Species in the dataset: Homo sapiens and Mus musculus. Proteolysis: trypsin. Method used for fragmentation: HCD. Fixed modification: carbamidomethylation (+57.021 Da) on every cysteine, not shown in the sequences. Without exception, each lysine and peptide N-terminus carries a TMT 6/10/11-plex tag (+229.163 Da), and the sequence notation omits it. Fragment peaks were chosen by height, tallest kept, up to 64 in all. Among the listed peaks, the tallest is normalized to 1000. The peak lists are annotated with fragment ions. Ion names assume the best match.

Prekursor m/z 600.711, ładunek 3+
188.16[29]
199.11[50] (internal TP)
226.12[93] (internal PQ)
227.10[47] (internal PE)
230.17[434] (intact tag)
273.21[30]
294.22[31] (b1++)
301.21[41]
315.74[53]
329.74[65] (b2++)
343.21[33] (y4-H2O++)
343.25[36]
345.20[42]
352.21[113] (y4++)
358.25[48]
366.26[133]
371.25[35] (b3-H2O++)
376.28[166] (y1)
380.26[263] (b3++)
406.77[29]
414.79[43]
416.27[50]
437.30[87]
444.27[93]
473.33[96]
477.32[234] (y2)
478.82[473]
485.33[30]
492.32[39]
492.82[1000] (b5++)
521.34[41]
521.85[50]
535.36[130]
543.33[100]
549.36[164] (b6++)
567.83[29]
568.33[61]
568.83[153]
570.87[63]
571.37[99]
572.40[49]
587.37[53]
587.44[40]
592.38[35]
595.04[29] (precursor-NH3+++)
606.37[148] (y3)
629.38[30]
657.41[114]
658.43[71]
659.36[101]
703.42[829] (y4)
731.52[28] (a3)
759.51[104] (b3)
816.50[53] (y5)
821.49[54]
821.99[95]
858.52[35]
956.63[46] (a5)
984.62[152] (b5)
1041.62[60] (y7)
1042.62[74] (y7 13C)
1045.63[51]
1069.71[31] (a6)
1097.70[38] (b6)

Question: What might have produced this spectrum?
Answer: KATPQIPETK
How sure: 99%
Lower-ranked matches: none

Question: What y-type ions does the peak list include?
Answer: y1, y2, y3, y4, y5 and y7.

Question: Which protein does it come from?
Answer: Myb-binding protein 1A (Mybbp1a, Q7TPV4, Mus musculus), residues 487 to 496.

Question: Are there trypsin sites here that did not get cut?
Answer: Missed cleavage count: 1; located after K1.

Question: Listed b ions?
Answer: b1, b2, b3, b5 and b6.